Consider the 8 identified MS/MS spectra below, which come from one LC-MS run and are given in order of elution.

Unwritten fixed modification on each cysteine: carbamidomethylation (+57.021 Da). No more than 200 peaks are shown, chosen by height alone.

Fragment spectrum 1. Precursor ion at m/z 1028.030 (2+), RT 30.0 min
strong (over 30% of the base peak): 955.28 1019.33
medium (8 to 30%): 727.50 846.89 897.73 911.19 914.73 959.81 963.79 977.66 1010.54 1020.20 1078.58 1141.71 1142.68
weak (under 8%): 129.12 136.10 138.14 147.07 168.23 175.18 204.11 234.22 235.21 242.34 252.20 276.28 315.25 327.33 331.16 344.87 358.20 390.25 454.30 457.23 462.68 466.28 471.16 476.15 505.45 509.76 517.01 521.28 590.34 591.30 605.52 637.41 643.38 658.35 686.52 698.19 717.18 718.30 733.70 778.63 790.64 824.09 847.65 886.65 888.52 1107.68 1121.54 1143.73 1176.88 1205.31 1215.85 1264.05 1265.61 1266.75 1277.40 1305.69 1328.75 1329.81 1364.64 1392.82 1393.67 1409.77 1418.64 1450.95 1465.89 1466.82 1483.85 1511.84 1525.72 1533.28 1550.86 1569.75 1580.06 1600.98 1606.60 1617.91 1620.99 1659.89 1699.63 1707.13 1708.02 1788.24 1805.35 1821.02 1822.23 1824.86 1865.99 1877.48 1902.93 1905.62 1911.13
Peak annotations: 590.34 y(5)+, 727.50 y(6)+, 977.66 y(8)+, 911.19 y(15)++, 959.81 y(16)++, 235.21 b(2)+, 963.79 b(8)+, 1078.58 b(9)+, 1215.85 b(10)+, 1328.75 b(11)+, 1465.89 b(12)+, 790.64 b(13)++, 846.89 b(14)++, 897.73 b(15)++, 955.28 b(16)++, 331.16 b(3)-H2O+, 1019.33 prec-H2O++, 591.30 y(5)+ iso1, 1329.81 b(11)+ iso1, 1466.82 b(12)+ iso1
Hits: {"HPNRPTFLDHIHNITDK": "near certain"}
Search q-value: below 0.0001 | Order taken from the database: N3-L8

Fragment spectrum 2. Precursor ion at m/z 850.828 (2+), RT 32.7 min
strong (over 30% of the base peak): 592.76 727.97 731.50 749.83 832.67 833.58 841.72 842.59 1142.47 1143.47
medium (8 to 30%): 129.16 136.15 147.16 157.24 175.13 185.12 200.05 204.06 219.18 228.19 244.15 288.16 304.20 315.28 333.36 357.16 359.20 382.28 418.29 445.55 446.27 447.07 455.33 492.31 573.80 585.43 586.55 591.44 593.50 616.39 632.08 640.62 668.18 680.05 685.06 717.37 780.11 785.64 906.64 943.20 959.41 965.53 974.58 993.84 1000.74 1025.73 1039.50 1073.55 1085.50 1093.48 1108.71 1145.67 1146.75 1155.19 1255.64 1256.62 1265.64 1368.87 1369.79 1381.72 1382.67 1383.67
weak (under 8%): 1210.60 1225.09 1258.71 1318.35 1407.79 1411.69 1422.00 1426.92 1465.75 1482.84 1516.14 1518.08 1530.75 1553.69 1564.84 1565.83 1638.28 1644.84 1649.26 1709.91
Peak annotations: 175.13 y(1)+, 304.20 y(2)+, 1085.50 y(8)+, 1142.47 y(9)+, 1255.64 y(10)+, 685.06 y(11)++, 1482.84 y(12)+, 1553.69 y(13)+, 219.18 b(2)+, 446.27 b(4)+, 616.39 b(6)+, 157.24 y(1)-H2O+, 1465.75 y(12)-NH3+, 315.28 b(3)-H2O+, 418.29 a(4)+, 841.72 prec-H2O++, 1143.47 y(9)+ iso1, 1256.62 y(10)+ iso1
Hits: {"M[+15.9949]ANLLGCCCEGDER": "near certain"}
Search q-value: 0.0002 | Order taken from the database: C7-D12

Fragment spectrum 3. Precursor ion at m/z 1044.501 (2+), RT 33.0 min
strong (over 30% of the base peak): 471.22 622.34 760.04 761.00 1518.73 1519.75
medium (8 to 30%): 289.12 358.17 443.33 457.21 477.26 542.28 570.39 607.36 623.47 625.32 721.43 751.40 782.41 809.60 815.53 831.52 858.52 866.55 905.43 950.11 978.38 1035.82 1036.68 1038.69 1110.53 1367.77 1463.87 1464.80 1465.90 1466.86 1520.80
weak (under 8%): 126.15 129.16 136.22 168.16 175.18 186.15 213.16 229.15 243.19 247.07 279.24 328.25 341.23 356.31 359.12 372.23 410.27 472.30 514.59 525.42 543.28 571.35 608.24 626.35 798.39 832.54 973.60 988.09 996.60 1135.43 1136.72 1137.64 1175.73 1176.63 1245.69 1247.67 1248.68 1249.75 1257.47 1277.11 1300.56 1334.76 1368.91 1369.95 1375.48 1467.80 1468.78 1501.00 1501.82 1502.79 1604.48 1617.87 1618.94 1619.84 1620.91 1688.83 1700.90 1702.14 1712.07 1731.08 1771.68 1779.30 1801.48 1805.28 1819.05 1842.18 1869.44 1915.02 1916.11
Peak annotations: 175.18 y(1)+, 289.12 y(2)+, 525.42 y(4)+, 622.34 y(5)+, 721.43 y(6)+, 996.60 y(8)+, 1110.53 y(9)+, 1247.67 y(10)+, 1518.73 y(13)+, 760.04 y(13)++, 1617.87 y(14)+, 809.60 y(14)++, 988.09 y(17)++, 243.19 b(2)+, 358.17 b(3)+, 471.22 b(4)+, 570.39 b(5)+, 1367.77 b(12)+, 782.41 b(14)++, 443.33 a(4)+, 542.28 a(5)+, 978.38 b(9)+ or y(8)-H2O+, 1035.82 prec-H2O++, 359.12 b(3)+ iso1, 472.30 b(4)+ iso1, 571.35 b(5)+ iso1, 623.47 y(5)+ iso1, 1248.68 y(10)+ iso1, 1368.91 b(12)+ iso1, 1519.75 y(13)+ iso1, 1618.94 y(14)+ iso1
Hits: {"LEDIVPSSHNCDVPHVNR": "near certain"}
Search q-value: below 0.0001 | Order taken from the database: P6-S8, C11-D12, H15-V16

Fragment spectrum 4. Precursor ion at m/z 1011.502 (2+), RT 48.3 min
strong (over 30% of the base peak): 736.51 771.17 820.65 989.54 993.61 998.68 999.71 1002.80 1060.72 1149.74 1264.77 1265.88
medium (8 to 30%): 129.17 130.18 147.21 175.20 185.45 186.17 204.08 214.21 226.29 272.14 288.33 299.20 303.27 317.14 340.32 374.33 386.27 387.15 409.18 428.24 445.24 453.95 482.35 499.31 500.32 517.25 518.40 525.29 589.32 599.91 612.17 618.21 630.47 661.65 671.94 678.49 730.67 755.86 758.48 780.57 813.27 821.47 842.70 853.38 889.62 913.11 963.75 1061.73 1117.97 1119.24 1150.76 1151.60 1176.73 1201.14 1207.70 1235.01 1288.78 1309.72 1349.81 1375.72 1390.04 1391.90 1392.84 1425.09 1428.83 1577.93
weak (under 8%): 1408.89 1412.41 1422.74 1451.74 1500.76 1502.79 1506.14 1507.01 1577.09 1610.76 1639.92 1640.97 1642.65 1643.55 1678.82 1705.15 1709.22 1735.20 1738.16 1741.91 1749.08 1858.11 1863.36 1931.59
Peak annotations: 147.21 y(1)+, 963.75 y(10)+, 482.35 y(10)++, 1060.72 y(11)+, 1207.70 y(12)+, 1264.77 y(13)+, 1392.84 y(14)+, 1506.14 y(15)+, 1577.09 y(16)+, 1705.15 y(17)+, 853.38 y(17)++, 517.25 b(5)+, 630.47 b(6)+, 758.48 b(7)+, 1375.72 b(14)+, 129.17 y(1)-H2O+, 428.24 b(4)-H2O+, 499.31 b(5)-H2O+, 1428.83 b(15)-H2O+, 1858.11 b(19)-H2O+, 1002.80 prec-H2O++, 1061.73 y(11)+ iso1, 1265.88 y(13)+ iso1, 1507.01 y(15)+ iso1
Hits: {"EGMQALQGFPSASAASVDKK": "near certain"}
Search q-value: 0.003 | Order taken from the database: E1-M3, S11-A14, A15-K19

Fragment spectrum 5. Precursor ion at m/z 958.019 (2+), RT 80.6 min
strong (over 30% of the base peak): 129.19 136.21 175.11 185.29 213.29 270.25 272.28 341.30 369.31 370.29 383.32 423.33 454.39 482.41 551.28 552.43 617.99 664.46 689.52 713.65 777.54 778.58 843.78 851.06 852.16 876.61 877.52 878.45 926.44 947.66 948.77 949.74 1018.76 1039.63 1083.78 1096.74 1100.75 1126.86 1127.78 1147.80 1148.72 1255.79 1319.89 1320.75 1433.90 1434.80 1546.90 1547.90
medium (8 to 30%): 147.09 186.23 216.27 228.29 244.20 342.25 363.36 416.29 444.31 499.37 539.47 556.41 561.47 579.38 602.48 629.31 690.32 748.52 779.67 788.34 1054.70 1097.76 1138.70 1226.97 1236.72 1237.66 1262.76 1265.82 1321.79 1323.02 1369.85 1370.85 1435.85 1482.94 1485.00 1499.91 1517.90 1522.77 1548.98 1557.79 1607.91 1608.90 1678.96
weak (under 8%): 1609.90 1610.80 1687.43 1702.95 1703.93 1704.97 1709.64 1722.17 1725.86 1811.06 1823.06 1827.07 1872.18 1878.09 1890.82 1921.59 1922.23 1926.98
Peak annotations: 175.11 y(1)+, 423.33 y(3)+, 551.28 y(4)+, 664.46 y(5)+, 777.54 y(6)+, 876.61 y(7)+, 947.66 y(8)+, 1018.76 y(9)+, 1147.80 y(10)+, 1262.76 y(11)+, 1319.89 y(12)+, 1433.90 y(13)+, 1546.90 y(14)+, 1702.95 y(16)+, 852.16 y(16)++, 213.29 b(2)+, 270.25 b(3)+, 369.31 b(4)+, 482.41 b(5)+, 1039.63 b(11)+, 1138.70 b(12)+, 579.38 b(6)-NH3+, 185.29 a(2)+, 778.58 y(6)+ iso1, 1320.75 y(12)+ iso1, 1434.80 y(13)+ iso1, 1547.90 y(14)+ iso1, 1703.93 y(16)+ iso1
Hits: {"VIGVLNGDEAAVILQTM[+15.9949]R": "near certain"}
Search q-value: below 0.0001 | Order taken from the database: V1-I2, T16-M17

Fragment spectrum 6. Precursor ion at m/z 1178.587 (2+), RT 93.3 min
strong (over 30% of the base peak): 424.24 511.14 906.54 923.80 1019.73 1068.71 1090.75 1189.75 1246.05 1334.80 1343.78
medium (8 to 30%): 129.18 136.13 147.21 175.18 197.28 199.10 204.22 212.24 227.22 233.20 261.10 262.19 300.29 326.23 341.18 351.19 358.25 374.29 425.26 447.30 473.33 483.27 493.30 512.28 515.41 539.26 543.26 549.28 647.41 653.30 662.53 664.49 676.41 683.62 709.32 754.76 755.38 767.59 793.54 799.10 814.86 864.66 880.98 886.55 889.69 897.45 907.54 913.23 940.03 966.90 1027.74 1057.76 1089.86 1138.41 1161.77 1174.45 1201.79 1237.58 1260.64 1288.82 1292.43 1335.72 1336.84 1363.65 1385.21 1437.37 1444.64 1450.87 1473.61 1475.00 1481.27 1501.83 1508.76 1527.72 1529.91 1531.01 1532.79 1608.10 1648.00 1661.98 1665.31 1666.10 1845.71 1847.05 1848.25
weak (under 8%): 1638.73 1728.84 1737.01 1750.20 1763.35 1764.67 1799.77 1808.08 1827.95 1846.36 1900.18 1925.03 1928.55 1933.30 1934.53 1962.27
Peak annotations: 175.18 y(1)+, 549.28 y(4)+, 664.49 y(5)+, 793.54 y(6)+, 906.54 y(7)+, 1019.73 y(8)+, 1090.75 y(9)+, 1189.75 y(10)+, 1288.82 y(11)+, 1648.00 y(15)+, 923.80 y(17)++, 1933.30 y(18)+, 261.10 b(2)+, 424.24 b(3)+, 511.14 b(4)+, 709.32 b(6)+, 1068.71 b(10)+, 1450.87 b(14)+, 1808.08 b(17)+, 647.41 y(5)-NH3+, 1827.95 y(17)-H2O+, 493.30 b(4)-H2O+, 233.20 a(2)+, 483.27 a(4)+, 136.13 imm Y, 425.26 b(3)+ iso1, 907.54 y(7)+ iso1
Hits: {"M[+15.9949]LYSPTSSNAVVAILEDCTIR": "very likely"}
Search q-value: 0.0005 | Order taken from the database: M1-L2, P5-T6, S7-A10, C18-I20

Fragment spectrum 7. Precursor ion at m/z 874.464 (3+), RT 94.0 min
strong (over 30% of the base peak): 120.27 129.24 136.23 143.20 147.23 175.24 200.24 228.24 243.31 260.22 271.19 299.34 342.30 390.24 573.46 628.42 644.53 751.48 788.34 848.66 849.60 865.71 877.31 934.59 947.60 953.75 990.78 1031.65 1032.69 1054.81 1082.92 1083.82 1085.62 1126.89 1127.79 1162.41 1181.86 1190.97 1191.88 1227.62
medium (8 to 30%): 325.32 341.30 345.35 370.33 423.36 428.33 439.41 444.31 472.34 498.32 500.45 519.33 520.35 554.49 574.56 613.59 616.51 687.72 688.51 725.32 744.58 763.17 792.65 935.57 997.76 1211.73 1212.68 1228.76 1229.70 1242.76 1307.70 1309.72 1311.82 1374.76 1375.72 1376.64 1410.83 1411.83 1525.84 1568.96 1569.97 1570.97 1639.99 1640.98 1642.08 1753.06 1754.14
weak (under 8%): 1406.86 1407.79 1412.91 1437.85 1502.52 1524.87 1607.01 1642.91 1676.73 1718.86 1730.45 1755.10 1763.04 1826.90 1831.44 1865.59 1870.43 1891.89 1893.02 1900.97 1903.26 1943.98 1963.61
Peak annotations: 147.23 y(1)+, 260.22 y(2)+, 554.49 y(4)+, 1309.72 y(10)+, 1410.83 y(11)+, 1568.96 y(13)+, 1639.99 y(14)+, 1753.06 y(15)+, 877.31 y(15)++, 990.78 y(17)++, 1054.81 y(19)++, 1082.92 y(20)++, 1126.89 y(21)++, 751.48 y(21)+++, 1162.41 y(22)++, 1190.97 y(23)++, 143.20 b(2)+, 299.34 b(4)+, 370.33 b(5)+, 1211.73 b(15)+, 1181.86 b(24)++, 129.24 y(1)-H2O+, 120.27 imm F, 136.23 imm Y, 1411.83 y(11)+ iso1, 1569.97 y(13)+ iso1, 1640.98 y(14)+ iso1
Hits: {"AAVGASGGANIIAGTTEVYLNHFFLK": "near certain"}
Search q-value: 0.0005 | Order taken from the database: G8-A9, N10-I11, G14-T15, E17-H22

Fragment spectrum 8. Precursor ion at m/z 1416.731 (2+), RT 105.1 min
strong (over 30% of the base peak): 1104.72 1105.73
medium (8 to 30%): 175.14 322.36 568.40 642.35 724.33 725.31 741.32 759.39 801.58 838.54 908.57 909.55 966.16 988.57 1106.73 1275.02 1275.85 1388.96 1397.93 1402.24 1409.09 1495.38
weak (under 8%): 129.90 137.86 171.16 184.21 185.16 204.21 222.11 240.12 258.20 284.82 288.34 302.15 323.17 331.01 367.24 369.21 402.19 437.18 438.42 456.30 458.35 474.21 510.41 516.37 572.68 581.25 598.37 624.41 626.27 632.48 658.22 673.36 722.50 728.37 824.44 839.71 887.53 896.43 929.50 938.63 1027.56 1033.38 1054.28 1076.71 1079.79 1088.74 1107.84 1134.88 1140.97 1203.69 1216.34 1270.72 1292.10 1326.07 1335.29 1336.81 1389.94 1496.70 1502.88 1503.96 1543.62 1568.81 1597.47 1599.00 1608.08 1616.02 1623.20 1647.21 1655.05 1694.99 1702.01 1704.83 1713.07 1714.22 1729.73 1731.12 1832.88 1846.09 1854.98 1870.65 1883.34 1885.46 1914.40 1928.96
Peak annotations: 322.36 y(2)+, 437.18 y(3)+, 568.40 y(4)+, 724.33 y(6)+, 908.57 y(8)+, 1104.72 y(10)+, 1275.02 y(12)+, 1388.96 y(13)+, 474.21 b(5)+, 759.39 b(8)+, 887.53 b(9)+, 988.57 b(10)+, 1203.69 b(13)+, 1616.02 b(17)+, 185.16 b(2)-H2O+, 456.30 b(5)-H2O+, 642.35 b(7)-H2O+, 741.32 b(8)-H2O+, 1027.56 b(11)-H2O+, 1599.00 b(17)-NH3+, 632.48 a(7)+, 175.14 y(1)+ or a(2)+, 725.31 y(6)+ iso1, 1105.73 y(10)+ iso1, 1275.85 y(12)+ iso1, 1389.94 y(13)+ iso1
Hits: {"TTGLTDAVQTGTGQLNGIPVALGVMDFR": "near certain"}
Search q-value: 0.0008 | Order taken from the database: T1-T5, D6-V8, G11-G13, Q14-L15, P19-V20, A21-L22, G23-V24, F27-R28

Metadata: Organism(s): Arabidopsis thaliana. Affinity purification-mass spectrometry was used to identify proteins interacting with the Arabidopsis histone H3K4 methyltransferase SDG2 and the COMPASS-like subunit S2Lb. Immunoprecipitates from myc-SDG2 and S2Lb-GFP expressing seedlings were compared with wild-type seedling controls across biological replicates. Digestion: trypsin. Acquired on Orbitrap Fusion. MS2 resolution: low (0.5 m/z tolerance).